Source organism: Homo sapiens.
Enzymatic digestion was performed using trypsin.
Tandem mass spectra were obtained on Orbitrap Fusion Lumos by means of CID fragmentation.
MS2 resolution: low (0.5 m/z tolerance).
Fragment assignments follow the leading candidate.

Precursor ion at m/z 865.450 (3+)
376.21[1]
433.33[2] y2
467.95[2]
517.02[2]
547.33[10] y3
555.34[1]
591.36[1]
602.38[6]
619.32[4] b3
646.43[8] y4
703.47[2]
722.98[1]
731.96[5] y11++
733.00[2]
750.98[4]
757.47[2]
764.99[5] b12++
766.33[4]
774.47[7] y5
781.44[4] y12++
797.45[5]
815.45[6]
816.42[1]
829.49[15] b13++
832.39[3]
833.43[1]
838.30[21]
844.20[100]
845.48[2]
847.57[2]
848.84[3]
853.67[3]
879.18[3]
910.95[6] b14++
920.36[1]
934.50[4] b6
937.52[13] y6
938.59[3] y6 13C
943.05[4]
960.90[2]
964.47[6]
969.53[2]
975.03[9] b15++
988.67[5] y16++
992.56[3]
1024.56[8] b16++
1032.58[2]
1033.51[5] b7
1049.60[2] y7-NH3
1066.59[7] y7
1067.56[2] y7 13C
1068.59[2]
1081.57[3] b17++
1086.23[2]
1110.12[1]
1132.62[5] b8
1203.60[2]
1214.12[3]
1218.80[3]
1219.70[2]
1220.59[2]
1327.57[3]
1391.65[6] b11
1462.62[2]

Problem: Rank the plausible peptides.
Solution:
  (tmt)-EM(ox)IPFAVVGSDHEYQVNGK(tmt): very high, 99%